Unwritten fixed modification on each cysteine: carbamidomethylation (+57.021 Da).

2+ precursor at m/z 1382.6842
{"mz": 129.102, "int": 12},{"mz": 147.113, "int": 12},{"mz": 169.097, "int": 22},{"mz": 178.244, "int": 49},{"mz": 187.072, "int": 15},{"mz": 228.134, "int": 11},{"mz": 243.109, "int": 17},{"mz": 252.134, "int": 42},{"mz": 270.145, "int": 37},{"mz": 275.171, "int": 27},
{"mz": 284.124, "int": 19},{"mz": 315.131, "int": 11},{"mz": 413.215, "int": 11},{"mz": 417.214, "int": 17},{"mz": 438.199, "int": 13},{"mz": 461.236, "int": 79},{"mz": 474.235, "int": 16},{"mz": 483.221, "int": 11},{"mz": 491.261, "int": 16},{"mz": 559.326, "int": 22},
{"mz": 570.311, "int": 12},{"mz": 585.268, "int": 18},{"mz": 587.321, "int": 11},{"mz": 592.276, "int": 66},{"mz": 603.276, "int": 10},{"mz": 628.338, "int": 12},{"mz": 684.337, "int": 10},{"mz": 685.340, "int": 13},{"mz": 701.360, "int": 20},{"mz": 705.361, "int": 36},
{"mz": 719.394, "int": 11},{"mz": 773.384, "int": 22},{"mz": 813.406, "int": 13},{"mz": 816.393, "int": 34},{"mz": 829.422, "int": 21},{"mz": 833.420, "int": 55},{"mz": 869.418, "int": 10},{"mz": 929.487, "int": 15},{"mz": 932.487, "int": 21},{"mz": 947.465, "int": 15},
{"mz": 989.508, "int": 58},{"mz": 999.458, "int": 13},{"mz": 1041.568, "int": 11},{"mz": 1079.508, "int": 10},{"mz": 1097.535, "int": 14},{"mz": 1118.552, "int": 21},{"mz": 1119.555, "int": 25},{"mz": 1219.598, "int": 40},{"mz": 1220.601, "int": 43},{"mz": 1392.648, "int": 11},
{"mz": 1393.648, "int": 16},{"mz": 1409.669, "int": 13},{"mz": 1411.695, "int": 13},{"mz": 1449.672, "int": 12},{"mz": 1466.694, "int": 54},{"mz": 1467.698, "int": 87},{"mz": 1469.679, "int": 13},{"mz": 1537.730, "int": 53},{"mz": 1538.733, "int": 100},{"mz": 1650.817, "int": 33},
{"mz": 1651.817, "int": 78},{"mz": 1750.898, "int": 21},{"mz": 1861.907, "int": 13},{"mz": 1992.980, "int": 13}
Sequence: GEPATFGLNQVIAGW(+3.99)TEGVQLMGEGAK, 90%
Modifications: oxidation to kynurenine on W15
Theoretical neutral mass: 2763.3538 Da
Matched intensity: 68%
Backbone bonds with an ion: 18 of 26
Neutral mass: 2763.354 Da
Stretches of unproven order: G1-E2, A4-F6, G7-L8, N9-V11, G23-E24, G25-A26
Annotated peaks:
{"mz": 129.102, "int": 12} "y1-H2O",{"mz": 147.113, "int": 12} "y1",{"mz": 169.097, "int": 22} "internal PA",{"mz": 178.244, "int": 49} "unassigned",{"mz": 187.072, "int": 15} "b2",{"mz": 228.134, "int": 11} "internal LN",{"mz": 243.109, "int": 17} "internal NQ",{"mz": 252.134, "int": 42} "internal PAT-H2O",{"mz": 270.145, "int": 37} "internal PAT",{"mz": 275.171, "int": 27} "y3",
{"mz": 284.124, "int": 19} "b3",{"mz": 315.131, "int": 11} "internal GEGA",{"mz": 413.215, "int": 11} "internal GLNQ",{"mz": 417.214, "int": 17} "internal PATF",{"mz": 438.199, "int": 13} "b5-H2O",{"mz": 461.236, "int": 79} "y5",{"mz": 474.235, "int": 16} "internal PATFG",{"mz": 483.221, "int": 11} "unassigned",{"mz": 491.261, "int": 16} "unassigned",{"mz": 559.326, "int": 22} "unassigned",
{"mz": 570.311, "int": 12} "unassigned",{"mz": 585.268, "int": 18} "b6-H2O",{"mz": 587.321, "int": 11} "internal PATFGL",{"mz": 592.276, "int": 66} "y6",{"mz": 603.276, "int": 10} "b6",{"mz": 628.338, "int": 12} "unassigned",{"mz": 684.337, "int": 10} "unassigned",{"mz": 685.340, "int": 13} "unassigned",{"mz": 701.360, "int": 20} "unassigned",{"mz": 705.361, "int": 36} "y7",
{"mz": 719.394, "int": 11} "unassigned",{"mz": 773.384, "int": 22} "b8",{"mz": 813.406, "int": 13} "unassigned",{"mz": 816.393, "int": 34} "y8-NH3",{"mz": 829.422, "int": 21} "unassigned",{"mz": 833.420, "int": 55} "y8",{"mz": 869.418, "int": 10} "b9-H2O",{"mz": 929.487, "int": 15} "unassigned",{"mz": 932.487, "int": 21} "y9",{"mz": 947.465, "int": 15} "unassigned",
{"mz": 989.508, "int": 58} "y10",{"mz": 999.458, "int": 13} "unassigned",{"mz": 1041.568, "int": 11} "unassigned",{"mz": 1079.508, "int": 10} "unassigned",{"mz": 1097.535, "int": 14} "b11-NH3",{"mz": 1118.552, "int": 21} "y11",{"mz": 1119.555, "int": 25} "y11+i",{"mz": 1219.598, "int": 40} "y12",{"mz": 1220.601, "int": 43} "y12+i",{"mz": 1392.648, "int": 11} "y13-NH3",
{"mz": 1393.648, "int": 16} "y13-NH3+i",{"mz": 1409.669, "int": 13} "y13",{"mz": 1411.695, "int": 13} "unassigned",{"mz": 1449.672, "int": 12} "y14-NH3",{"mz": 1466.694, "int": 54} "y14",{"mz": 1467.698, "int": 87} "y14+i",{"mz": 1469.679, "int": 13} "unassigned",{"mz": 1537.730, "int": 53} "y15",{"mz": 1538.733, "int": 100} "unassigned",{"mz": 1650.817, "int": 33} "y16",
{"mz": 1651.817, "int": 78} "unassigned",{"mz": 1750.898, "int": 21} "unassigned",{"mz": 1861.907, "int": 13} "unassigned",{"mz": 1992.980, "int": 13} "unassigned"

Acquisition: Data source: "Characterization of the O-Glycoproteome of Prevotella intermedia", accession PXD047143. The sample was prepared from Prevotella intermedia ATCC 25611 = DSM 20706. The sample: strain: ATCC 25611. Cleaved with trypsin. The instrument was Orbitrap Fusion Lumos, and the fragmentation method was HCD.